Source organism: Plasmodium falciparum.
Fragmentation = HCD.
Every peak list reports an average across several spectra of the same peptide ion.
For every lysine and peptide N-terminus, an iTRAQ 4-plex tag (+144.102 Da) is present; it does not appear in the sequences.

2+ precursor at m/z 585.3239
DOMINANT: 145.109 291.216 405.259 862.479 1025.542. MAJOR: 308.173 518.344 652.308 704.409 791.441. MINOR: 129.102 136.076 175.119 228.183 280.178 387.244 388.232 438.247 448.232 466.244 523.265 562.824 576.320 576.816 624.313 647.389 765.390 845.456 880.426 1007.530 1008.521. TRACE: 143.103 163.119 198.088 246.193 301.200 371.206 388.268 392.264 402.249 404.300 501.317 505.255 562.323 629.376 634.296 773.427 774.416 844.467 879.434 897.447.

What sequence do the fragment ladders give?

Converting the precursor at m/z 585.3239 (2+) to neutral mass gives 1168.633 Da.

Reading the y ions from the C-terminus, with water plus a proton (19.018) as the start:
y1 291.216: +272.198 = K(+144.10)
y2 405.259: +114.043 = N
y3 518.344: +113.085 = L/I
y4 647.389: +129.045 = E
y5 704.409: +57.020 = G
y6 791.441: +87.032 = S
y7 862.479: +71.038 = A
The whole peptide (MH+) lies 307.16 above the last y ion, matching Y with the terminal +144.10

Beginning at a proton (1.007), read the b ions from the N-terminus:
b1 308.173: +307.166 = Y with the terminal +144.10
b3 466.244: +158.071 = perhaps A + S, or G + T (order unknown)
b4 523.265: +57.021 = G
b5 652.308: +129.043 = E
b6 765.390: +113.082 = L/I
b7 879.434: +114.044 = N
Difference between MH+ less water and the last b ion: 272.20 = K(+144.10)

Spectrum assigned to YASGELNK (calc. 1168.633 Da). The masses do not tell L from I, so that choice is not read from the ladders.

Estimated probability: 0.99
Peak assignments: whole tag = 145.109; y_1 = 291.216; y_2 = 405.259; y_7 = 862.479; y_6 = 791.441; y_3 = 518.344; b_1 = 308.173; b_5 = 652.308; y_5 = 704.409; parent-NH3++ = 576.816; a_1 = 280.178; parent-H2O++ = 576.320; y_2-NH3 = 388.232; b_3-H2O = 448.232; immonium Y = 136.076; b_3 = 466.244; b_6 = 765.390; b_4 = 523.265; y_4 = 647.389; a_5 = 624.313; y_2-H2O = 387.244; y_7-NH3 = 845.456; a_3 = 438.247; b_7 = 879.434; y_7-H2O = 844.467; b_4-H2O = 505.255; y_6-NH3 = 774.416; y_6-H2O = 773.427; y_4-H2O = 629.376; y_3-NH3 = 501.317; b_5-H2O = 634.296